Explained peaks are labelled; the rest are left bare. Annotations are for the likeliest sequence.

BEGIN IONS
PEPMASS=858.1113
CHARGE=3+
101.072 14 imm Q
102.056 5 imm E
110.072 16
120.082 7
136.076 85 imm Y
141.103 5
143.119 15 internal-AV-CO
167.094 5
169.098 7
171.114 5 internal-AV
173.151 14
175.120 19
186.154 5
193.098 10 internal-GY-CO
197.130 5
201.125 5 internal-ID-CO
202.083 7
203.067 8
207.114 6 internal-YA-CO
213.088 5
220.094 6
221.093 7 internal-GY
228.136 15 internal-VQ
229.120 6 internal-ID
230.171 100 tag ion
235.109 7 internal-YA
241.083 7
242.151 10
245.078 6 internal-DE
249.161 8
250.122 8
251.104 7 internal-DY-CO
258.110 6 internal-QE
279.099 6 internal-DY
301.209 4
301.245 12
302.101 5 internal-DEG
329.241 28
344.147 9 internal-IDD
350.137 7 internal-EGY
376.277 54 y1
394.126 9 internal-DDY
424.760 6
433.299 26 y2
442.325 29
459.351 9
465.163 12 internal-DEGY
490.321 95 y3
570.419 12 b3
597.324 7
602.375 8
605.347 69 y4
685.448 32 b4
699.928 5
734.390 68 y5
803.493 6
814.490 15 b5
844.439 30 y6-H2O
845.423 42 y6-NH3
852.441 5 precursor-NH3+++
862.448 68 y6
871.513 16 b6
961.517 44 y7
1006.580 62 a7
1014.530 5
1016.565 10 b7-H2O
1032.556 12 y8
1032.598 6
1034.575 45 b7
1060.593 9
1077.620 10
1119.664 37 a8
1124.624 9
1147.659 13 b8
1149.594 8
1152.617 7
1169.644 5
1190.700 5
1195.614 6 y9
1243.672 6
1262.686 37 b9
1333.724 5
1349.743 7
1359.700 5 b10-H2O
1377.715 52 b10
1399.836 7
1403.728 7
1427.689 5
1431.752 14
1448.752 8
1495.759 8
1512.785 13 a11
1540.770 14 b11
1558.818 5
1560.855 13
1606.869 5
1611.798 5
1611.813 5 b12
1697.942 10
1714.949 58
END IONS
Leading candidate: VLK[TMT6plex]DEGYIDDYAVQEDGGK[TMT6plex] (confidence 99%)
Modified residues: a TMT 6/10/11-plex tag on K3 and a TMT 6/10/11-plex tag on K19
Molecular formula: C108[13C]8H180N24[15N]2O39
Theoretical neutral mass: 2571.3110 Da
Explained intensity: 72%
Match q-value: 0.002
Organism: Cupriavidus necator
Neutral mass: 2571.312 Da

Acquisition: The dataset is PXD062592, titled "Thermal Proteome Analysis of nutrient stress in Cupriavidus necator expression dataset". Species sampled: Cupriavidus necator H16. Conditions of this sample: strain: H16; material: cells. Digestion enzyme: trypsin. Mass spectrometer: Q Exactive. Fragments with a clear isotope pattern were recalculated as singly charged ions.